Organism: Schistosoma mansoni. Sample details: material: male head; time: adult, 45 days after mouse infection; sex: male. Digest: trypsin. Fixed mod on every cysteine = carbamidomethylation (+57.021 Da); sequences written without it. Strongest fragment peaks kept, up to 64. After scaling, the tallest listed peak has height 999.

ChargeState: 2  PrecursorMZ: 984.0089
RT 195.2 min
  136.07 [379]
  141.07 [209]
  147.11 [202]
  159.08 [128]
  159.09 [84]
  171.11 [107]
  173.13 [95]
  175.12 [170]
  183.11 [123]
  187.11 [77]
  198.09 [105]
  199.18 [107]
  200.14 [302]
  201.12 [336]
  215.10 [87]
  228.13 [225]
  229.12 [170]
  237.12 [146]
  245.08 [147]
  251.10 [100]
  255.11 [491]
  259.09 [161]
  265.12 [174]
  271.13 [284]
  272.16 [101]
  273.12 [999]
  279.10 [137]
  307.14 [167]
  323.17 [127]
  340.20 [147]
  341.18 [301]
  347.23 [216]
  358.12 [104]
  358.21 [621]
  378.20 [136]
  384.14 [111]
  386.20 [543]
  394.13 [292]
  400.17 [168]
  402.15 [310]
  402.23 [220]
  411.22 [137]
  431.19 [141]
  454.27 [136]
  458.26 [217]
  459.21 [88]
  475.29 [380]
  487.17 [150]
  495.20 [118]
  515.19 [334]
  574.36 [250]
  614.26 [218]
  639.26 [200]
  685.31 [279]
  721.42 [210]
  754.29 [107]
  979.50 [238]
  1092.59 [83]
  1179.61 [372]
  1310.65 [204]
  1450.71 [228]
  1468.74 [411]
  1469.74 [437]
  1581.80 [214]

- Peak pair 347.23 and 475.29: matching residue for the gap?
  The spacing comes out at 128.06. That corresponds to glutamine (Q), residue mass 128.06.

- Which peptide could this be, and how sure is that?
  GTNIIGTMSLEEFVQSLK (0.99)

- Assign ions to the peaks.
  141.07 -> b(2)-18; 147.11 -> y(1); 159.08 -> b(2); 255.11 -> b(3)-18; 272.16 -> internal IGT; 273.12 -> b(3); 347.23 -> y(3); 358.21 -> a(4); 386.20 -> b(4); 458.26 -> y(4)-17; 459.21 -> internal SLEE; 475.29 -> y(4); 574.36 -> y(5); 721.42 -> y(6); 979.50 -> y(8); 1092.59 -> y(9); 1179.61 -> y(10); 1310.65 -> y(11); 1450.71 -> y(13)-18; 1468.74 -> y(13); 1469.74 -> y(13) isotope; 1581.80 -> y(14)

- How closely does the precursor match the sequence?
  The theoretical value, m/z 984.0113, yields a relative error of -2.5 ppm.

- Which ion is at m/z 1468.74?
  The m/z 1468.74 peak is y(13), meaning the last 13 residues (GTMSLEEFVQSLK), charge 1+.

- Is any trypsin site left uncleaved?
  None.

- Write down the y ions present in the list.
  y1, y3, y4, y5, y6, y8, y9, y10, y11, y13 and y14.